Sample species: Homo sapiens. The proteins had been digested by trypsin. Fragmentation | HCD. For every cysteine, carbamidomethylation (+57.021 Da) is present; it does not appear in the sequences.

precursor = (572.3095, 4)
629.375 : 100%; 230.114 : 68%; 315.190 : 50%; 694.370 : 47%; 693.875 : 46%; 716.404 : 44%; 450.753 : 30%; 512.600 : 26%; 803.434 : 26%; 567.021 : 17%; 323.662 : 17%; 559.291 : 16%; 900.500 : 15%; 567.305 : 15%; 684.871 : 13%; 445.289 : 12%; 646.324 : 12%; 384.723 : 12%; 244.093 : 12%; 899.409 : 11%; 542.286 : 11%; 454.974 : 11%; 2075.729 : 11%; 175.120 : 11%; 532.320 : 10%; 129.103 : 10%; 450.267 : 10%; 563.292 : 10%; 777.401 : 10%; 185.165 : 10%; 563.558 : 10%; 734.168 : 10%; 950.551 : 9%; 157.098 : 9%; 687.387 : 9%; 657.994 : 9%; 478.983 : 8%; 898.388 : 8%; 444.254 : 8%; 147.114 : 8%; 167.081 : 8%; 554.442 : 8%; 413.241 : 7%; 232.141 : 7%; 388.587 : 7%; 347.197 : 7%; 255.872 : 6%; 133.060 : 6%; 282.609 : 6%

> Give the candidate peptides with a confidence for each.
- SRVTDKVLTANSNPSSPSAAKR, 99%

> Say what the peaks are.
{"629.375": "y6", "230.114": "SAA internal", "315.190": "y6 2+", "693.875": "b13 2+", "716.404": "y7", "450.753": "y9 2+", "803.434": "y8", "559.291": "b5", "900.500": "y9", "684.871": "b13-H2O 2+", "445.289": "y4", "384.723": "b7-H2O 2+", "542.286": "y11-H2O 2+", "175.120": "y1", "532.320": "y5", "450.267": "b8 2+", "777.401": "b15-NH3 2+", "687.387": "b6", "444.254": "b4"}

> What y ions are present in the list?
y1, y4, y5, y6, y7, y8 and y9.

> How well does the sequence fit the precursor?
The expected m/z is 572.3095, making the error +0.1 ppm.